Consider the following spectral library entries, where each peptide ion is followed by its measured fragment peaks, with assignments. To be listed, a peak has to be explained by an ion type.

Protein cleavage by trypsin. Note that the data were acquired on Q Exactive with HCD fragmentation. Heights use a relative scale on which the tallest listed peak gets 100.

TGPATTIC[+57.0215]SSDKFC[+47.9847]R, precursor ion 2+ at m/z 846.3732
(169.097 11) = int PA
(175.119 100) = y1
(226.118 8) = int GPA
(252.135 32) = int PAT-H2O
(256.129 53) = b3
(270.144 10) = int PAT
(309.156 14) = b4-H2O
(326.112 67) = y2
(327.167 34) = b4
(410.205 35) = b5-H2O
(473.179 55) = y3
(601.276 59) = y4
(624.329 13) = b7-H2O
(716.295 35) = y5
(758.337 13) = y13-H2O²⁺
(767.334 38) = y13²⁺
(803.334 18) = y6
(890.364 66) = y7
(1033.361 31) = y8-NH3
(1050.402 100) = y8
(1163.489 62) = y9
(1264.545 65) = y10
(1365.574 14) = y11
Probability correct: 0.90

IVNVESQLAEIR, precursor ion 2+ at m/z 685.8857
(175.119 15) = y1
(185.165 85) = a2
(186.124 43) = int VN-CO
(201.123 1) = int VE-CO
(213.160 47) = b2
(214.119 33) = int VN
(216.098 1) = int SQ
(229.119 3) = int VE
(288.203 24) = y2
(313.187 6) = int VNV
(327.203 63) = b3
(343.160 8) = int NVE
(398.277 9) = a4
(417.245 12) = y3
(426.270 8) = b4
(442.232 2) = int VNVE
(488.282 23) = y4
(555.317 1) = b5
(601.365 18) = y5
(712.401 2) = y6-NH3
(729.426 14) = y6
(816.458 70) = y7
(927.491 9) = y8-H2O
(928.480 6) = y8-NH3
(945.500 100) = y8
(1044.571 34) = y9
(1140.606 1) = y10-H2O
(1141.585 10) = y10-NH3
(1158.612 75) = y10
(1257.670 5) = y11
Probability correct: 0.99